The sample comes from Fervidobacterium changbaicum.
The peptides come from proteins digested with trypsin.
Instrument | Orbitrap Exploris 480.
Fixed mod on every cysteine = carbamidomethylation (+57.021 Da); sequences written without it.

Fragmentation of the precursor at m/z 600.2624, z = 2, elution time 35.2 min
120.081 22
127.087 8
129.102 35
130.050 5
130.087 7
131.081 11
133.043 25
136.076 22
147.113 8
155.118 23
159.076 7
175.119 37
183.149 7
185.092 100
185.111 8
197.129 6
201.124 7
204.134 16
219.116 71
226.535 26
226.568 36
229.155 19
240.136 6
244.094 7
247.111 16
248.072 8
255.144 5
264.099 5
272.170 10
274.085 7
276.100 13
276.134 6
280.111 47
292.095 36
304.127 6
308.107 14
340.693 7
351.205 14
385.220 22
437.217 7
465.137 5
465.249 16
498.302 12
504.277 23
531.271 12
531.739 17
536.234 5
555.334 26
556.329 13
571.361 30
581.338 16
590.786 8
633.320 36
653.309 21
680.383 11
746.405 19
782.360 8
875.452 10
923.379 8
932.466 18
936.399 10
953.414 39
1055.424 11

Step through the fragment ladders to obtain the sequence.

A neutral mass of 1198.510 Da follows from the precursor at m/z 600.2624 with charge 2+.

y series | from C-terminus | start H2O + H+ (19.018):
y1 147.113: +128.095 = K
y2 204.134: +57.021 = G
y3 351.205: +147.071 = F
y4 465.249: +114.044 = N
y6 653.309: +188.060 = possibly G + M, or S + T
y7 782.360: +129.051 = E
y9 953.414: +171.054 = possibly G + N
From the last y ion up to MH+: 246.10 = possibly M(+15.99) + V

From a start of one proton (1.007), the b ions read from the N-terminal end:
b2 247.111: +246.104 = possibly M(+15.99) + V
b3 304.127: +57.016 = G

b 304.127 plus y 782.360 differs from the neutral mass plus two protons by 114.04 = N

Reading, N- to C-terminus: (246.104 Da)GNE(188.060 Da)NFGK (unresolved stretches are given as masses).

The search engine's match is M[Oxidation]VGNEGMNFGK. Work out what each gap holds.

M[Oxidation]V weighs 246.104, for the gap of 246.104.
GM weighs 188.062, for the gap of 188.060.
The whole peptide comes to 1198.511 Da, against 1198.510 measured.

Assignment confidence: 99%
Fragment matches:
* 120.08 = F immonium
* 129.10 = y1-H2O
* 130.09 = y1-NH3
* 147.11 = y1
* 204.13 = y2
* 219.12 = a2
* 240.14 = b3-CH4SO
* 247.11 = b2
* 276.13 = a3
* 304.13 = b3
* 351.21 = y3
* 465.25 = y4
* 653.31 = y6
* 782.36 = y7
* 936.40 = y9-NH3
* 953.41 = y9